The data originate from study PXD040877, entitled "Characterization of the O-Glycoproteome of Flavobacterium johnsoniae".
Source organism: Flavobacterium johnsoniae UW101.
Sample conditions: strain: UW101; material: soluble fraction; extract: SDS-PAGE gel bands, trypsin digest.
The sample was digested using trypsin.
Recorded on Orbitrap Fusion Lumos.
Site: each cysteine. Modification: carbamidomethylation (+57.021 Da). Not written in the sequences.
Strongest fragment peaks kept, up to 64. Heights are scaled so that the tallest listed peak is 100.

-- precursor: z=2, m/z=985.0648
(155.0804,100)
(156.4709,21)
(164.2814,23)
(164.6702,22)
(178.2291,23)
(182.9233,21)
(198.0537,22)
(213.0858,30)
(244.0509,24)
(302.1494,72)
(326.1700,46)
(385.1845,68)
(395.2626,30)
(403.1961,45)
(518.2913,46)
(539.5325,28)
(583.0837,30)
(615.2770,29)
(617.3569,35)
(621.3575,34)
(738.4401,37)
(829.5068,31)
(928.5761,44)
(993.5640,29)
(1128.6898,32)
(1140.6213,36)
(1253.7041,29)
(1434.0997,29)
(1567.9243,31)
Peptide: PGFTPDLLSIVLVVATQAK (prob. 99%)
Modifications: none | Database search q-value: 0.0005 | Organism: Flavobacterium johnsoniae | Specificity: one end was not made by the enzyme
Interpreted peaks: b2 (155.0804), int. PD (213.0858), b3 (302.1494), int. PDL (326.1700), b4-H2O (385.1845), b4 (403.1961), y5 (518.2913), b6 (615.2770), y6 (617.3569), y8 (829.5068), y9 (928.5761), y11 (1128.6898), b11 (1140.6213), b12 (1253.7041)